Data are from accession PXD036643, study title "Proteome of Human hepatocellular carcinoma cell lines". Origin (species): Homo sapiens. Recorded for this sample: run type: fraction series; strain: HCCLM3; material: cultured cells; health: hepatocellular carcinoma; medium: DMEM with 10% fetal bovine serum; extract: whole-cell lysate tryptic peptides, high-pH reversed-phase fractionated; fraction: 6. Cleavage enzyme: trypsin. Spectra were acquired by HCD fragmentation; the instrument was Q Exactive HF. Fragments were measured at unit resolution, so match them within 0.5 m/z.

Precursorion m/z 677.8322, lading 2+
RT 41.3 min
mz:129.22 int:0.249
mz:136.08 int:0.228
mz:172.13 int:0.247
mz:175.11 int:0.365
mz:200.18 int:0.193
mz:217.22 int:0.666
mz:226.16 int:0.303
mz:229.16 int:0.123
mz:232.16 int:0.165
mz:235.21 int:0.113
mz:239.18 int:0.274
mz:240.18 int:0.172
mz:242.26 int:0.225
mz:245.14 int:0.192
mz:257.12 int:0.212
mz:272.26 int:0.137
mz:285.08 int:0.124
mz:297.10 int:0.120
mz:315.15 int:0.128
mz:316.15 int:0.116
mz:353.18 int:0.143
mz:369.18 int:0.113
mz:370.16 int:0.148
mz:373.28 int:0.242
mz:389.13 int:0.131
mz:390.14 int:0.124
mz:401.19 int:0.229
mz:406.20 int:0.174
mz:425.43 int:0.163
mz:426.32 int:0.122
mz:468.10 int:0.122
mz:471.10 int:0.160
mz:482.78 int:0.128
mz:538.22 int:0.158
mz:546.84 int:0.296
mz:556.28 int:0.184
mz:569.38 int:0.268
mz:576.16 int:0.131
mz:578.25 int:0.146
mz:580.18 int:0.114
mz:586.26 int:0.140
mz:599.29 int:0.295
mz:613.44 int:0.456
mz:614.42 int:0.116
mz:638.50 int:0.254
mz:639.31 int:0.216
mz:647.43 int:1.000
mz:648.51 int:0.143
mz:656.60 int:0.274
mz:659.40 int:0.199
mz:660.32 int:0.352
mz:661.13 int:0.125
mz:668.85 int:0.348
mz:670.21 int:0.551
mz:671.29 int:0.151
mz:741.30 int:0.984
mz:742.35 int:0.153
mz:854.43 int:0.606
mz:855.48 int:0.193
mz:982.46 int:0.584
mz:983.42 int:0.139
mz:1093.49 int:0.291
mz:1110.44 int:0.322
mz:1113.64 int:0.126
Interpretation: MIQQLATYC[Carbamidomethyl]AR
How sure: very high, 99%
Elemental formula: C57H95N17O17S2; Monoisotopic mass: 1353.6533 Da; Mass error: -2.6 ppm; Intensity explained: 43%; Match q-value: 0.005; Protein: Probable ATP-dependent RNA helicase DDX56 (DDX56, Q9NY93); Position in protein: 101-111; Species: Homo sapiens; Measured neutral mass: 1353.650 Da; Cleavage: one end was not made by the enzyme; Stretches of unproven order: M1-I2, C9-A10
Ion assignments: 136.08 [imm(Y)]; 175.11 [y1]; 217.22 [a2]; 229.16 [y2-NH3]; 245.14 [b2]; 373.28 [b3]; 389.13 [y3-NH3]; 406.20 [y3]; 569.38 [y4]; 668.85 [parent-H2O^2+]; 670.21 [y5]; 671.29 [y5 13C]; 741.30 [y6]; 742.35 [y6 13C]; 854.43 [y7]; 855.48 [y7 13C]; 982.46 [y8]; 983.42 [y8 13C]; 1093.49 [y9-NH3]; 1110.44 [y9]